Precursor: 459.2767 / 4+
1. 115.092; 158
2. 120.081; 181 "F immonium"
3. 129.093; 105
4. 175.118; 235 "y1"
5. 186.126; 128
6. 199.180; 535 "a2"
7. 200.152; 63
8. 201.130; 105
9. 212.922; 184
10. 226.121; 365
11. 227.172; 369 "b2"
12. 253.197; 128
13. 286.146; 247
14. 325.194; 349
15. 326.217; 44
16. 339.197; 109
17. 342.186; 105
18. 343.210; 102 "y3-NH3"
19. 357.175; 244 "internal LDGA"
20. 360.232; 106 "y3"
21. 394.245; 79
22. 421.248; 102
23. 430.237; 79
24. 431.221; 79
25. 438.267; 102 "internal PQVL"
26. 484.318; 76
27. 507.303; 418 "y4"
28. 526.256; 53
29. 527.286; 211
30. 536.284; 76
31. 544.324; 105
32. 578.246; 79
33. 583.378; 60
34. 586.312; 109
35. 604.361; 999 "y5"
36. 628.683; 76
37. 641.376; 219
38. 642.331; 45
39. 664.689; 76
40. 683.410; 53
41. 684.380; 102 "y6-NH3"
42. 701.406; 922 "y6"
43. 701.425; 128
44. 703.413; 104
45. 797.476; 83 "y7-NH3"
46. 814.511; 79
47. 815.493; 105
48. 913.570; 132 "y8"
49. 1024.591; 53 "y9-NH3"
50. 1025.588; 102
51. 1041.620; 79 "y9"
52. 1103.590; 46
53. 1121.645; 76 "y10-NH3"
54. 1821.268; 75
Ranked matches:
1. IILLDGAPQVLPPFGKR - high
Modifications: none; Monoisotopic mass: 1833.0876 Da; Intensity explained: 52%; Bond coverage: 8 of 16; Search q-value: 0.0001; Protein's organism: Corynebacterium glutamicum; Neutral mass: 1833.078 Da; Residues the ladder does not order: L3-P8, V10-L11, G15-K16

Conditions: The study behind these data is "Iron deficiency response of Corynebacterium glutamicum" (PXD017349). Species: Corynebacterium glutamicum ATCC 13032. Experimental condition: strain: ATCC 13032; genotype: wild type; material: cells; medium: glucose minimal medium; time: late exponential phase; treatment: regular iron; dose: 36 µM iron. Protease for the digest: trypsin. The peptides were measured on TripleTOF 6600.